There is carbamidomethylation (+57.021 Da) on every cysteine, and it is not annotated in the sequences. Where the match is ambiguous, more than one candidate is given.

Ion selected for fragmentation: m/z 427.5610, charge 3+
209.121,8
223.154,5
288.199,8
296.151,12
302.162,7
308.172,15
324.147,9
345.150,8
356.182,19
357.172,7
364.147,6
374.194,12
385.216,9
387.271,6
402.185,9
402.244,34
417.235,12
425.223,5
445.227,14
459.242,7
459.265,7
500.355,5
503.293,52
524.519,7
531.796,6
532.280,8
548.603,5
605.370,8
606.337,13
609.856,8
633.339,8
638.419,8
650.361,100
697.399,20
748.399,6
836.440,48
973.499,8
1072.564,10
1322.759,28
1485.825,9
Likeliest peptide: AHVHWFTNIR
Est. probability: 0.99
PTMs: none | Formula: C60H85N19O13 | Calculated mass: 1279.6574 Da | Error: +2.9 ppm | Backbone bonds with an ion: 7 of 9 | Source protein: Mitochondrial inner membrane protease ATP23 homolog (Atp23, Q9CWQ3) | Location: 136-145 | Species: Mus musculus | Neutral mass: 1279.661 Da
Ion assignments: 288.199 y2 | 296.151 int HW-28 | 308.172 b3 | 324.147 int HW | 374.194 int HVH | 385.216 y3-17 | 402.244 y3 | 417.235 a4 | 445.227 b4 | 503.293 y4 | 633.339 y5-17 | 650.361 y5 | 836.440 y6 | 973.499 y7 | 1072.564 y8

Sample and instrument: The specimen is from Mus musculus. Conditions of this sample: treatment: proximity-dependent biotinylation of Lima1 interactors; extract: anti-biotin antibody enrichment of biotinylated peptides. Peptides were generated by digestion with trypsin. Note that the instrument was timsTOF Pro. Fragments with a clear isotope pattern were recalculated as singly charged ions.